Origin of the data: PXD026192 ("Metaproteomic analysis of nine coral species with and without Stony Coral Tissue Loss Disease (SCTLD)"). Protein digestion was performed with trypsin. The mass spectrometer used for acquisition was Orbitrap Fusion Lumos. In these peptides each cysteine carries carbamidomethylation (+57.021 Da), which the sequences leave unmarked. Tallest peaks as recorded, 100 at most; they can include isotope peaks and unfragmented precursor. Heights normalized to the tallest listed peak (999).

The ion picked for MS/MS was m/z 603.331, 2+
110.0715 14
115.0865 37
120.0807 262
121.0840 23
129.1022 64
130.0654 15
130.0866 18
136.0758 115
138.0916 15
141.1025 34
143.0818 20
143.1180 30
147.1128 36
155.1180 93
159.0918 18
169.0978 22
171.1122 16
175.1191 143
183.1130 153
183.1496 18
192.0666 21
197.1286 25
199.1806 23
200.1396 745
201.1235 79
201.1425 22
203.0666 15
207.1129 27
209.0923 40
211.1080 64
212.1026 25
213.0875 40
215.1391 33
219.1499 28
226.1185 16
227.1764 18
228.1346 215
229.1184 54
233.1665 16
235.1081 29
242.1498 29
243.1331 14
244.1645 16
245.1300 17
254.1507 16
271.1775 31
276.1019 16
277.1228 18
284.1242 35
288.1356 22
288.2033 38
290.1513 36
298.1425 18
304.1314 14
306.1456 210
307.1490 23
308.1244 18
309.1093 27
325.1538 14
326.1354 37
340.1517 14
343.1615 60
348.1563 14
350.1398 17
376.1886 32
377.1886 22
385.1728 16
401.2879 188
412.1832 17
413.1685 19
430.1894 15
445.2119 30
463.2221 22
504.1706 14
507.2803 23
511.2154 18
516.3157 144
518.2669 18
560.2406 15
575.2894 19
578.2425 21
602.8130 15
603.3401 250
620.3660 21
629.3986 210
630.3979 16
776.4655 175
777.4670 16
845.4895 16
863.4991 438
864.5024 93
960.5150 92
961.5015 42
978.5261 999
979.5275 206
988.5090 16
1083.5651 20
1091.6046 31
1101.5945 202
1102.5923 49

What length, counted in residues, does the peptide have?
Number of residues: 10.

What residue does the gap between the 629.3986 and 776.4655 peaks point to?
Here the gap is 147.0669, a match for phenylalanine (F) with its residue mass of 147.0684.

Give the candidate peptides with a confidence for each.
NLDSFLDLIR (confidence 99%)

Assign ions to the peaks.
y1 (175.1191), y2 (288.2033), y3 (401.2879), y4 (516.3157), y5 (629.3986), y6 (776.4655), y7 (863.4991), y8 (978.5261), y9 (1091.6046), b2 (228.1346), b3 (343.1615), b4 (430.1894), y2-NH3 (271.1775), y7-H2O (845.4895), y8-H2O (960.5150), y8-NH3 (961.5015), b2-NH3 (211.1080), b3-H2O (325.1538), b3-NH3 (326.1354), b4-H2O (412.1832), b4-NH3 (413.1685), b5-NH3 (560.2406), a2 (200.1396), int(LI-CO) (199.1806), int(LD-CO) (201.1235), int(DS) (203.0666), int(SF-CO) (207.1129), int(LI) (227.1764), int(LD) (229.1184), int(SF) (235.1081), int(FLD) (376.1886), int(LDSF) (463.2221), F immonium (120.0807), F immonium iso1 (121.0840), a2 iso1 (201.1425), y5 iso1 (630.3979), y6 iso1 (777.4670), y7 iso1 (864.5024), y8 iso1 (979.5275)

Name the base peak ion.
The peak at m/z 978.5261 belongs to y8, i.e. the last 8 residues (DSFLDLIR), charge 1+.

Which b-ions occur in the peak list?
b2, b3 and b4.

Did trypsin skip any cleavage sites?
Zero missed sites.